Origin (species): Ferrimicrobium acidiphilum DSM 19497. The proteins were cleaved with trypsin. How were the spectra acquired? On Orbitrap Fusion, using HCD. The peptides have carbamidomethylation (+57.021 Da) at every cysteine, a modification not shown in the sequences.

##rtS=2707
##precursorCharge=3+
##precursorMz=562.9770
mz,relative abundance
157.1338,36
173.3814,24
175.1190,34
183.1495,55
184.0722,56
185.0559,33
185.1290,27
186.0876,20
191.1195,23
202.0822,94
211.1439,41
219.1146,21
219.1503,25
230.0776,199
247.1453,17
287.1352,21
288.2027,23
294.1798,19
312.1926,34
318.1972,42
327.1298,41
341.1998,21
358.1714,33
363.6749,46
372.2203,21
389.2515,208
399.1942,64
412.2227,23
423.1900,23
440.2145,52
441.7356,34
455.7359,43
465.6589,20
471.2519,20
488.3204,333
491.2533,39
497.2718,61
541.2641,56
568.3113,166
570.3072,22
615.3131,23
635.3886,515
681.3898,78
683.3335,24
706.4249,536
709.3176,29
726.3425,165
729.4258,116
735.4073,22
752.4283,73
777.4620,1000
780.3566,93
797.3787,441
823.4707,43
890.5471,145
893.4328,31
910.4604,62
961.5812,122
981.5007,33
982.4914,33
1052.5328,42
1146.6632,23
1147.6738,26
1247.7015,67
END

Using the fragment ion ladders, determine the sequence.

From precursor m/z 562.9770 and charge 3+, the neutral mass comes to 1685.909 Da.

y series, C-terminal residue first, counted from water plus a proton (19.018):
y1 175.1190: +156.1012 = R
y2 288.2027: +113.0837 = L/I
y3 389.2515: +101.0488 = T
y4 488.3204: +99.0689 = V
y5 635.3886: +147.0682 = F
y6 706.4249: +71.0363 = A
y7 777.4620: +71.0371 = A
y8 890.5471: +113.0851 = L/I
y9 961.5812: +71.0341 = A
y11 1146.6632: +185.0820 = maybe A + N, or G + Q; order not shown
y12 1247.7015: +101.0383 = T
Between the last y ion and the whole peptide (MH+): 439.21 = an unassigned stretch

With a proton (1.007) as the starting point, the b ladder from the N-terminus reads:
b2 230.0776: +229.0703 = maybe D + N; order not shown
b3 327.1298: +97.0522 = P
b4 440.2145: +113.0847 = L/I
b5 541.2641: +101.0496 = T
b7 726.3425: +185.0784 = maybe A + N, or G + Q; order not shown
b8 797.3787: +71.0362 = A
b9 910.4604: +113.0817 = L/I
b10 981.5007: +71.0403 = A
b11 1052.5328: +71.0321 = A

That gives [229.0703]PLT[185.0784]ALAAFVTLR; these steps do not settle the rest. L is written for L/I.

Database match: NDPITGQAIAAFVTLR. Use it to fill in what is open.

ND accounts for the 229.0703 gap (calc. 229.070).
GQ accounts for the 185.0784 gap (calc. 185.080).
Whole peptide: calculated 1685.910 Da, measured 1685.909.

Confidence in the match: 0.99
Fragment annotation:
- int AI-CO, 157.1338
- y1, 175.1190
- int PI-CO, 183.1495
- int AI, 185.1290
- int GQ, 186.0876
- int AF-CO, 191.1195
- a2, 202.0822
- int PI, 211.1439
- int AF, 219.1146
- int FV-CO, 219.1503
- b2, 230.0776
- int FV, 247.1453
- int TGQ, 287.1352
- y2, 288.2027
- int PIT-H2O, 294.1798
- int PIT, 312.1926
- y5(2+), 318.1972
- b3, 327.1298
- int TGQA, 358.1714
- y3-NH3, 372.2203
- y3, 389.2515
- b4-NH3, 423.1900
- b4, 440.2145
- y4, 488.3204
- int PITGQ, 497.2718
- b5, 541.2641
- int PITGQA, 568.3113
- y5, 635.3886
- y6, 706.4249
- b7-NH3, 709.3176
- b7, 726.3425
- y14(2+), 729.4258
- y7, 777.4620
- b8-NH3, 780.3566
- b8, 797.3787
- y8, 890.5471
- b9-NH3, 893.4328
- b9, 910.4604
- y9, 961.5812
- b10, 981.5007
- b11, 1052.5328
- y11, 1146.6632
- y11 iso1, 1147.6738
- y12, 1247.7015